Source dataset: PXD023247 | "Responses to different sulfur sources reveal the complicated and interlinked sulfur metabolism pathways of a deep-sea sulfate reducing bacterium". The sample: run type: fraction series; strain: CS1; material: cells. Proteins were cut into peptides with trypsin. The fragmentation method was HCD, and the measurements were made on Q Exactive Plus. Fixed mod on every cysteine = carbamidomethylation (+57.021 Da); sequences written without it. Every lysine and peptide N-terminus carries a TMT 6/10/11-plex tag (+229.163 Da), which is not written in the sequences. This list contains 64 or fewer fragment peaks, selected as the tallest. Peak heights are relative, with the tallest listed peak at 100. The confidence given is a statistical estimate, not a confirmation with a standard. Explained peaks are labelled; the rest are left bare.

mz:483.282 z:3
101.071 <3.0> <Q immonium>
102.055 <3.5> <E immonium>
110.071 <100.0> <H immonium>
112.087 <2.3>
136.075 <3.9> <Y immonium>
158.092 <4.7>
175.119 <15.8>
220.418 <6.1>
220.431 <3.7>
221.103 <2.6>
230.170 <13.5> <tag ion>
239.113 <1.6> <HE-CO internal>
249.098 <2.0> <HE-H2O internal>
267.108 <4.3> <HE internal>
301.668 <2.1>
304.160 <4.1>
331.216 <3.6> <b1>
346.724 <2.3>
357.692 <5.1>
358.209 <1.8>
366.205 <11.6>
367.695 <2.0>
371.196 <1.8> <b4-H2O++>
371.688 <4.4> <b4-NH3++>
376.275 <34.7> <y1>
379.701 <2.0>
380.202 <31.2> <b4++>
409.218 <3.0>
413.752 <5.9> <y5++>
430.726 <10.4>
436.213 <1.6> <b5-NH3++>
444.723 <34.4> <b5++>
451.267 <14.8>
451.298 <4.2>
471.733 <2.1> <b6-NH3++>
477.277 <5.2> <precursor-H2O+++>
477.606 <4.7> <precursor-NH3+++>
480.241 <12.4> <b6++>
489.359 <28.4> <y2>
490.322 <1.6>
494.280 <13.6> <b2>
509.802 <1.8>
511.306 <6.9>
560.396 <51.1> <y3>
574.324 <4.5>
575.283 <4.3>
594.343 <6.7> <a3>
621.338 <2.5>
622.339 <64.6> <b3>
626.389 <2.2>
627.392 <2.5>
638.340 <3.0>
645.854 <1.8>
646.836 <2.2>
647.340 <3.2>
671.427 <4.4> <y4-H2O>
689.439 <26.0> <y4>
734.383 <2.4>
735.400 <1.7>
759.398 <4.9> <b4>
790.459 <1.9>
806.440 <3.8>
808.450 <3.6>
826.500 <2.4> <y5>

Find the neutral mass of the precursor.
The expression (m/z − 1.00728) × 3 evaluates to 1446.824 Da.

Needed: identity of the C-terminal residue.
Lysine (K).

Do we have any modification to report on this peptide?
No reportable modification.

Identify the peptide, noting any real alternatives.
TYQHEALK
Probability correct: 0.99

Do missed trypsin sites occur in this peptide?
No.

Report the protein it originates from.
Restriction endonuclease subunit R (E8L03_10900, A0ABX6NGR6), residues 6 to 13.

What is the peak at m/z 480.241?
The signal at m/z 480.241 is annotated b6++: the first 6 residues (TYQHEA), charge 2+.

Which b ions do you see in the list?
b1, b2, b3, b4, b5 and b6.